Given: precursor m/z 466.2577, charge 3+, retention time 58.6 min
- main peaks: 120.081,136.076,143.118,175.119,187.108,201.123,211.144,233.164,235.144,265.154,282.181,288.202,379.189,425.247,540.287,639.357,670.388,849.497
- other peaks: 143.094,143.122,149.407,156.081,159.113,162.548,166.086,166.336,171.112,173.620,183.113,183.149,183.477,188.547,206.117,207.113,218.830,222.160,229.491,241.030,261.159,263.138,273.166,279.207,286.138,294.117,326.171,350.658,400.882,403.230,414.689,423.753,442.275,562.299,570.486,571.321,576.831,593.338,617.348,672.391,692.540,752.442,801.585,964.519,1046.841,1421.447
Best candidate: YVGIDPLVHDIR - secure
Precursor mass error: +0.2 ppm
Intensity explained: 51%
Bonds covered: 10 of 11
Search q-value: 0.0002
From protein: Glycine--tRNA ligase alpha subunit (glyQ, A0A2K8U1Q9)
Taxon: Candidatus Thiodictyon
Neutral mass: 1395.751 Da
Assigned peaks: 136.076 = immonium Y; 143.118 = int GI-CO; 171.112 = int GI; 175.119 = y1+; 183.149 = int PL-CO; 211.144 = int PL; 235.144 = a2+; 263.138 = b2+; 286.138 = int GID; 288.202 = y2+; 326.171 = int IDP; 403.230 = y3+; 425.247 = y7++; 540.287 = y4+; 562.299 = int PLVHD; 617.348 = y11++; 639.357 = y5+; 752.442 = y6+; 849.497 = y7+; 964.519 = y8+

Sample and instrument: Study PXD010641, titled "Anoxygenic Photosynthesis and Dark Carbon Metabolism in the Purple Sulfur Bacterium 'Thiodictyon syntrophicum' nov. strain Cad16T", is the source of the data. The analysed material came from Candidatus Thiodictyon syntrophicum str. Cad16. The sample: strain: Cad16T; genome: GCA_002813775.1; material: cells from in situ dialysis bag culture; medium: autotrophic Pfennig's medium II; setting: Lake Cadagno chemocline, in situ. Enzyme: trypsin. Spectra from Q Exactive, fragmentation method HCD.